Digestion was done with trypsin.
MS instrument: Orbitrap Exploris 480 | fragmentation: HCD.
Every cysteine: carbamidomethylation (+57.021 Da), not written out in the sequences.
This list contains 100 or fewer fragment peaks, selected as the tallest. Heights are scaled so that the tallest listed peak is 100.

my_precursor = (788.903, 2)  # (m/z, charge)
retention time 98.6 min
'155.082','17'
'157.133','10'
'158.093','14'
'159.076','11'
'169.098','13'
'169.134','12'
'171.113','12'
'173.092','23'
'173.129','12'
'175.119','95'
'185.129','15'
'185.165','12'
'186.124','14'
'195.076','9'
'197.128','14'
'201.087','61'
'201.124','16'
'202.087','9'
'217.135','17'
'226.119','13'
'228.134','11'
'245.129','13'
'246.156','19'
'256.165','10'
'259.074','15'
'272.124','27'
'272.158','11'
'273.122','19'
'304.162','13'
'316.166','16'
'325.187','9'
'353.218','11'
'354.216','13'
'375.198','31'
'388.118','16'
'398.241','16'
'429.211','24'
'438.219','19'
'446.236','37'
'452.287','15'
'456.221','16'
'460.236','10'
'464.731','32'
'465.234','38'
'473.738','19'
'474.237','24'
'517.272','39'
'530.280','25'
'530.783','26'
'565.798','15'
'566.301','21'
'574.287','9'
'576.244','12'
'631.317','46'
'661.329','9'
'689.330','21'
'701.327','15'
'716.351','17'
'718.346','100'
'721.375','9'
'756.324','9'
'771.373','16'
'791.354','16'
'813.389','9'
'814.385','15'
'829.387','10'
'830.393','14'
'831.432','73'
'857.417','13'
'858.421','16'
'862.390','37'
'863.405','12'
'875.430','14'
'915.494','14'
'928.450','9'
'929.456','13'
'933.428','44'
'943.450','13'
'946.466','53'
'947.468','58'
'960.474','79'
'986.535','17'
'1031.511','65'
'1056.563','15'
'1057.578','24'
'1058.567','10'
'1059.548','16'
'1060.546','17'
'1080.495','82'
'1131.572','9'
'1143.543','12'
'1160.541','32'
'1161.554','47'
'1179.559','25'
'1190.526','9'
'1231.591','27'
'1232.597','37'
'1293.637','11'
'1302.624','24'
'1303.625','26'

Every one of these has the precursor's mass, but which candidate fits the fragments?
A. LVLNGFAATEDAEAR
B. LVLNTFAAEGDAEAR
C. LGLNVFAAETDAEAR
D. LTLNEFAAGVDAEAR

Pick C, LGLNVFAAETDAEAR. Number of matched b and y ions: 9 for A, 5 for B, 13 for C and 5 for D.

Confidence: 99%
Ions assigned: 175.119 (y(1)), 246.156 (y(2)), 375.198 (y(3)), 446.236 (y(4)), 791.354 (y(7)), 862.390 (y(8)), 933.428 (y(9)), 1080.495 (y(10)), 1179.559 (y(11)), 171.113 (b(2)), 398.241 (b(4)), 915.494 (b(9)), 1131.572 (b(11)), 158.093 (y(1)-NH3), 429.211 (y(4)-NH3), 1161.554 (y(11)-H2O), 272.124 (internal AAE)